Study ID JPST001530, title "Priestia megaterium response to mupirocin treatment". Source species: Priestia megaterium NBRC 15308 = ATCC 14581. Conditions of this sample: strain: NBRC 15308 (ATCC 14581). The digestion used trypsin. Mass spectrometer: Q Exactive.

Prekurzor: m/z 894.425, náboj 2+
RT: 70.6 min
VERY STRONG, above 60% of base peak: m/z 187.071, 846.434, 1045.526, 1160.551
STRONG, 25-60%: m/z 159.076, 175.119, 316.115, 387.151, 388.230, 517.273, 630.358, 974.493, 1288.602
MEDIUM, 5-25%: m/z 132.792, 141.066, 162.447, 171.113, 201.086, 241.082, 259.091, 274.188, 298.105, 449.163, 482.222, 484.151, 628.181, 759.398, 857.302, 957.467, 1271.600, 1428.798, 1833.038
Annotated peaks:
  175.119 y(1) +R
  274.188 y(2) +V
  388.230 y(3) +N
  517.273 y(4) +E
  630.358 y(5) +L
  759.398 y(6) +E
  846.434 y(7) +S
  974.493 y(8) +Q
  1045.526 y(9) +A
  1160.551 y(10) +D
  1288.602 y(11) +Q
  187.071 b(2) +GE
  316.115 b(3) +E
  387.151 b(4) +A
  957.467 y(8)-NH3
  298.105 b(3)-H2O
  482.222 b(5)-H2O
  159.076 a(2)
  201.086 int. EA
  241.082 int. EE-H2O
  259.091 int. EE
Proposed peptide: GEEALQDAQSELENVR
Assignment confidence: 99%
Next best: none
Modifications: none; Molecular formula: C72H118N22O31; Calculated monoisotopic mass: 1786.8333 Da; Share of listed intensity explained: 85%; Neutral mass: 1786.835 Da; Residues the ladder does not order: G1-E2